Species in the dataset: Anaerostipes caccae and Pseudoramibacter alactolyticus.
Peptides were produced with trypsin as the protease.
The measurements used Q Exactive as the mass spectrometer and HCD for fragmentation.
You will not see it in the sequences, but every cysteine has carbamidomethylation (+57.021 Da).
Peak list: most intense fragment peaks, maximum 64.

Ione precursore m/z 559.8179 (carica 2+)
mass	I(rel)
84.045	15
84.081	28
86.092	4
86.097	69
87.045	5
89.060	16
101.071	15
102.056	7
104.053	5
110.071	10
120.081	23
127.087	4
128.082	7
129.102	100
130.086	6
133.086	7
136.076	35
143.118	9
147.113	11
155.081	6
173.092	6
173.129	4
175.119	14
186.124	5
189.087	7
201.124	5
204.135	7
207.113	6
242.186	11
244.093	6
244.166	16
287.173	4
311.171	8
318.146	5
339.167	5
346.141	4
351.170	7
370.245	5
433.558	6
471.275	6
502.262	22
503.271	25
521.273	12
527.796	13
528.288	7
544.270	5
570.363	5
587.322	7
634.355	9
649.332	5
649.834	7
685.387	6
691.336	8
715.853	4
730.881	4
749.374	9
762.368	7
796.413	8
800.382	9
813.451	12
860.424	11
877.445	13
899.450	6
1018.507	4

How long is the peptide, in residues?
A total of 10 residues.

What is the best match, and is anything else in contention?
IKQDLGLM[Oxidation]GK
Match confidence: 0.99

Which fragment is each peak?
147.113 y1, 204.135 y2, 351.170 y3, 521.273 y5, 634.355 y6, 749.374 y7, 877.445 y8, 503.271 y9^2+, 242.186 b2, 370.245 b3, 129.102 y1-H2O, 130.086 y1-NH3, 186.124 y2-H2O, 287.173 y3-CH4SO, 570.363 y6-CH4SO, 685.387 y7-CH4SO, 860.424 y8-NH3, 471.275 y9-CH4SO^2+, 318.146 int(GLM[Oxidation]), 84.045 imm Q-NH3, 84.081 imm K-NH3, 86.097 imm L/I, 101.071 imm Q, 104.053 imm M

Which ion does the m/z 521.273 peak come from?
The annotation at m/z 521.273 is y5, which stands for the last 5 residues (GLMGK), charge 1+.

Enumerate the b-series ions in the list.
b2 and b3.

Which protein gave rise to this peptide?
Glycerol-3-phosphate cytidylyltransferase (tagD, B0M984, Anaerostipes caccae), residues 123 to 132.

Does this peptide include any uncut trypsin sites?
The sequence shows 1: after K2.